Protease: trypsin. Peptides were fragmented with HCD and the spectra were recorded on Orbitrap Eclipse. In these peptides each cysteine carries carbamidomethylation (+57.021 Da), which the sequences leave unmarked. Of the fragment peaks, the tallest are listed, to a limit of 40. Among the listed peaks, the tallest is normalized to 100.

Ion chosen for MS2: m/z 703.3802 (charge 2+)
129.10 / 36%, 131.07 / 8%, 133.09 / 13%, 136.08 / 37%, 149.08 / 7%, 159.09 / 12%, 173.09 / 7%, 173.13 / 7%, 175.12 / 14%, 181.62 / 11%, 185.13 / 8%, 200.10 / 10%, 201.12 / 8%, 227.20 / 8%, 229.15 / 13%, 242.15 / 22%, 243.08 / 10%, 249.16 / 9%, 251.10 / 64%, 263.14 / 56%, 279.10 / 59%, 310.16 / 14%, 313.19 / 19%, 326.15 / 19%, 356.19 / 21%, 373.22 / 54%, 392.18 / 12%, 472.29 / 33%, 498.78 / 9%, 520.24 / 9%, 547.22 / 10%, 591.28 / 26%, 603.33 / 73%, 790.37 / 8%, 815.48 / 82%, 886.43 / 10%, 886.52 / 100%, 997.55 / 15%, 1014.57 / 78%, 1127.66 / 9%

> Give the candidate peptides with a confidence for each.
DYIQALVMVPTR
Confidence in the match: 99%

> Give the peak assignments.
136.08 (imm. Y) | 175.12 (y1) | 185.13 (internal AL) | 200.10 (internal QA) | 242.15 (internal IQ) | 251.10 (a2) | 279.10 (b2) | 313.19 (internal IQA) | 356.19 (y3-NH3) | 373.22 (y3) | 392.18 (b3) | 472.29 (y4) | 498.78 (y9-H2O++) | 520.24 (b4) | 591.28 (b5) | 603.33 (y5) | 815.48 (y7) | 886.52 (y8) | 997.55 (y9-NH3) | 1014.57 (y9) | 1127.66 (y10)

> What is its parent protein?
ATP-dependent RNA helicase me31b (me31B, P23128), residues 125 to 136.

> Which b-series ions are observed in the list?
b2, b3, b4 and b5.

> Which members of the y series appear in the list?
y1, y3, y4, y5, y7, y8, y9 and y10.

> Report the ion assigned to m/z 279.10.
The ion observed at m/z 279.10 is b2. It represents the first 2 residues (DY), charge 1+.